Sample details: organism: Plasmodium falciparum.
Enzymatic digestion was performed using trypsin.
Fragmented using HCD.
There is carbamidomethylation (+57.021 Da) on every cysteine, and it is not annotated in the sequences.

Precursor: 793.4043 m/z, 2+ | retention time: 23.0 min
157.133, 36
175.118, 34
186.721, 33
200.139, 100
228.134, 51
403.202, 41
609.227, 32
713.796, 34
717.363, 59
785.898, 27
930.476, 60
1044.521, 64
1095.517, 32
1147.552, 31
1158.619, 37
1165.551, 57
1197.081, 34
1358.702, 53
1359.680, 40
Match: NISNINNVNSINNR [0.90]
Modifications: none
Explained intensity: 48%
Bond coverage: 6 of 13
Order not shown by the fragments: N1-I2, S3-I5, N7-V8, N9-I11
Fragment ions:
- a2, 200.139
- y9, 1044.521
- y8, 930.476
- y6, 717.363
- b2, 228.134
- y3, 403.202
- y1, 175.118